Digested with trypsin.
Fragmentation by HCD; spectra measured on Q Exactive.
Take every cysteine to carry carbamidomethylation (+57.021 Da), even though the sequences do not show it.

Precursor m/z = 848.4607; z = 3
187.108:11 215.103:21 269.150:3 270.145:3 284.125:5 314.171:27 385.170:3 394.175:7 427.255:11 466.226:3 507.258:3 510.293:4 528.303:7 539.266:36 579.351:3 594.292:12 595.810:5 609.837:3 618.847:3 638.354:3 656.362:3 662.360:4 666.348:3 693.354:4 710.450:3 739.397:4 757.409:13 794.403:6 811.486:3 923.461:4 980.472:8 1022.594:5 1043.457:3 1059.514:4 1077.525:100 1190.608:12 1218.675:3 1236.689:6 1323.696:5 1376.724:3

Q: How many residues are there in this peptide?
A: It has 24 residues.

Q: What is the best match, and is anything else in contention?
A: DVVLTQTPLSLSVIPGETVSISCK [99%]

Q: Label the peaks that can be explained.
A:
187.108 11 a2
215.103 21 b2
269.150 3 ?
270.145 3 ?
284.125 5 internal PGE
314.171 27 b3
385.170 3 internal PGET
394.175 7 y3
427.255 11 b4
466.226 3 ?
507.258 3 y4
510.293 4 b5-H2O
528.303 7 b5
539.266 36 y10++
579.351 3 ?
594.292 12 y5
595.810 5 y11++
609.837 3 ?
618.847 3 ?
638.354 3 b6-H2O
656.362 3 b6
662.360 4 ?
666.348 3 ?
693.354 4 y6
710.450 3 ?
739.397 4 b7-H2O
757.409 13 b7
794.403 6 y7
811.486 3 ?
923.461 4 ?
980.472 8 y9
1022.594 5 ?
1043.457 3 ?
1059.514 4 y10-H2O
1077.525 100 y10
1190.608 12 y11
1218.675 3 ?
1236.689 6 b12-H2O
1323.696 5 ?
1376.724 3 ?

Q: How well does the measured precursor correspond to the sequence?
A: The error is +1.5 ppm relative to the theoretical m/z of 848.4594.

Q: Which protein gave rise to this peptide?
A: Ig-like domain-containing protein (F1MH40), residues 1 to 24 (other genes whose proteins hold it: 3).

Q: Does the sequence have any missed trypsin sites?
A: Count: 0.